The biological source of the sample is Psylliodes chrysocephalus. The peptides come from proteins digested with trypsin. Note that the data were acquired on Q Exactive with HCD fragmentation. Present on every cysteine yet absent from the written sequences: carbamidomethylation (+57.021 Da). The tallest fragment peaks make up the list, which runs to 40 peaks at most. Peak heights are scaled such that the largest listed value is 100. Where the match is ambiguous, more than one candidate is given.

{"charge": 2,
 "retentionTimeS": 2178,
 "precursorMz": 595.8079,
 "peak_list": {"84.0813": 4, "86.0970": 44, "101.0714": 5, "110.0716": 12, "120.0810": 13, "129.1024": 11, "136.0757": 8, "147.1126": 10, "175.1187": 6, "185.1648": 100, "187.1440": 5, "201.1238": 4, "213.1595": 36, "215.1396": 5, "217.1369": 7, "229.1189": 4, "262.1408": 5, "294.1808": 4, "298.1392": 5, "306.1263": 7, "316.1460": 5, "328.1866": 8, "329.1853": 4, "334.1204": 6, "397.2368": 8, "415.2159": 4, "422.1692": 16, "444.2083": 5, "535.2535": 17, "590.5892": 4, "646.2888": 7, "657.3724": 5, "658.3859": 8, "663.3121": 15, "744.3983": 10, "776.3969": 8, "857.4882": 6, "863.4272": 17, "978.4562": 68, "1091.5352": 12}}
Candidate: VLDSLQLCDK [99%]
Monoisotopic mass: 1189.6013 Da
Error: -0.0 ppm
Matched intensity: 76%
Bond coverage: 9 of 9
Source protein: 1-Cys peroxiredoxin (PSYICH_LOCUS8842, A0A9P0GD88)
Protein positions: 159-168
Organism: Psylliodes chrysocephalus
Residues whose order the peaks leave open: none
Assigned peaks: y1 (147.1126) | y2 (262.1408) | y3 (422.1692) | y4 (535.2535) | y5 (663.3121) | y6 (776.3969) | y7 (863.4272) | y8 (978.4562) | y9 (1091.5352) | b2 (213.1595) | b3 (328.1866) | b4 (415.2159) | y1-H2O (129.1024) | y5-NH3 (646.2888) | a2 (185.1648) | internal SL (201.1238) | internal LD (229.1189) | internal DSLQ (444.2083) | immonium K-NH3 (84.0813) | immonium L/I (86.0970) | immonium Q (101.0714)